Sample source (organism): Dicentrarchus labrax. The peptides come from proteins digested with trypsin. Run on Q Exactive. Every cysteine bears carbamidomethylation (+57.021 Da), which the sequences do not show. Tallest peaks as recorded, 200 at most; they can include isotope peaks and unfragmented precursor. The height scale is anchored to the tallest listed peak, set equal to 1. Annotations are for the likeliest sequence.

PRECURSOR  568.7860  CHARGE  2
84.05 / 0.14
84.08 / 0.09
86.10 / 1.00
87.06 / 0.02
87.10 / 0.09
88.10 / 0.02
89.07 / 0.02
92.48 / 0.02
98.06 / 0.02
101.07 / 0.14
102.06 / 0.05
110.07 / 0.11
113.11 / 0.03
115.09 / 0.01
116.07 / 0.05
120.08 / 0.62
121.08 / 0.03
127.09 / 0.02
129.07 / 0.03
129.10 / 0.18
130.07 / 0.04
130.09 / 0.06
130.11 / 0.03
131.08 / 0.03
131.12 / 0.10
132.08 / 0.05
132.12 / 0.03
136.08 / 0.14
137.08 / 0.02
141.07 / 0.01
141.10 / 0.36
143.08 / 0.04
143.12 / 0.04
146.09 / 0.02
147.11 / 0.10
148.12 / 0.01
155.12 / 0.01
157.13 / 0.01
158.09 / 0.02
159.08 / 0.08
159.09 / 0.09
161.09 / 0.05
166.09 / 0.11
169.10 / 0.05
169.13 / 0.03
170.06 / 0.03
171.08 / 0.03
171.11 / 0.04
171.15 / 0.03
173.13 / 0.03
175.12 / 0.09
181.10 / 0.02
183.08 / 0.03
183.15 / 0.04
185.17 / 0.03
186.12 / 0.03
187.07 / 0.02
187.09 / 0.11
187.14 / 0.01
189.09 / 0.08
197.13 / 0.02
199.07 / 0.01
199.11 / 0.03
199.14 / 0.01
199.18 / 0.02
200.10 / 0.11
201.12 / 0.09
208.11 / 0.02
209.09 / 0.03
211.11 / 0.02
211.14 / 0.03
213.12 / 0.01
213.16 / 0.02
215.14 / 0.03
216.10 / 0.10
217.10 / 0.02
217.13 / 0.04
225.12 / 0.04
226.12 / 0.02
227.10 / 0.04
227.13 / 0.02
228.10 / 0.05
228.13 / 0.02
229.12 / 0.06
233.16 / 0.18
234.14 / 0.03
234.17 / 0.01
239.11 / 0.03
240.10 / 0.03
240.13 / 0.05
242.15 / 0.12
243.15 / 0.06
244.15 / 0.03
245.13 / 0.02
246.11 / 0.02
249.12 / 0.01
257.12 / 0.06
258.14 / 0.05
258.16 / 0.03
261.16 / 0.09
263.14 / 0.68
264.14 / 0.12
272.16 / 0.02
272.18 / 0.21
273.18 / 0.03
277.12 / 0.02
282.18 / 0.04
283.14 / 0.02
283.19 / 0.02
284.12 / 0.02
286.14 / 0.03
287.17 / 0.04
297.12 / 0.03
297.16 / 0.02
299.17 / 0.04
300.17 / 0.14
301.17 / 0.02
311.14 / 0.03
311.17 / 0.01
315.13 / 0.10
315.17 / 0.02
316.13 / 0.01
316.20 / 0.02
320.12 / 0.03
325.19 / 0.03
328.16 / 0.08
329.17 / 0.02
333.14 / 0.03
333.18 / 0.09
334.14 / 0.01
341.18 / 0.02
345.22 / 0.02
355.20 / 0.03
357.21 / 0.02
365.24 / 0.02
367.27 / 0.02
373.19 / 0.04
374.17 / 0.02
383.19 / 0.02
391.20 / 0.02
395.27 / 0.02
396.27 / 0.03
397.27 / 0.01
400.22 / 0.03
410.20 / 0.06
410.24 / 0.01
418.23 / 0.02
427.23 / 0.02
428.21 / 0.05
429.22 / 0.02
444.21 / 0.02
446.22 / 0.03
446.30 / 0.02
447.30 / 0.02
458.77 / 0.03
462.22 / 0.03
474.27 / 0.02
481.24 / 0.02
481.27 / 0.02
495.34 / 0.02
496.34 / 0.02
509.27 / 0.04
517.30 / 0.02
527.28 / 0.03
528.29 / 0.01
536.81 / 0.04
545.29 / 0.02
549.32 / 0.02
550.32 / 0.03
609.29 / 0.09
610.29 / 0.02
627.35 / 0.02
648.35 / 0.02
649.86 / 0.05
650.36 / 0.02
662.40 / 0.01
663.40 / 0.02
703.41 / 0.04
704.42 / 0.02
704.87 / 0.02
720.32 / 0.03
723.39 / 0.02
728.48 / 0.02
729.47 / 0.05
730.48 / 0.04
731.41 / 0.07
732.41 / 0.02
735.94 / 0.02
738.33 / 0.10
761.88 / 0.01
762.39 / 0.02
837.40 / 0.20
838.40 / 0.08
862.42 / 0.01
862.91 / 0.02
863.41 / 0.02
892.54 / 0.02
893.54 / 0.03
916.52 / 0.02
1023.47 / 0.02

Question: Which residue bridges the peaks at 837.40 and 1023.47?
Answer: Observed difference: 186.07. Matching residue: tryptophan (W). Residue mass: 186.08.

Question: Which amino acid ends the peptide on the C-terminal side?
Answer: K = lysine.

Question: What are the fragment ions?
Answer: 147.11 y1, 333.18 y3, 462.22 y4, 609.29 y5, 738.33 y6, 837.40 y7, 1023.47 y8, 300.17 b2, 129.10 y1-H2O, 130.09 y1-NH3, 258.14 y2-H2O, 315.17 y3-H2O, 444.21 y4-H2O, 720.32 y6-H2O, 272.18 a2, 334.14 int. FEG, 84.05 immonium E-H2O, 84.08 immonium K-NH3, 86.10 immonium L/I, 102.06 immonium E, 120.08 immonium F, 159.09 immonium W, 87.10 immonium L/I M+1, 88.10 immonium L/I M+2, 121.08 immonium F M+1, 130.11 y1-H2O M+1, 148.12 y1 M+1, 273.18 a2 M+1, 301.17 b2 M+1, 610.29 y5 M+1, 838.40 y7 M+1

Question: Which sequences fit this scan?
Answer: LWVEFEGEK 0.99

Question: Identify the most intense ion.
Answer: Assignment for m/z 86.10: immonium L/I, i.e. the immonium ion of leucine or isoleucine.

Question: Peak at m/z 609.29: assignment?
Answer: The annotation at m/z 609.29 is y5, which stands for the last 5 residues (FEGEK), charge 1+.

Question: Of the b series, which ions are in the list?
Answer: b2.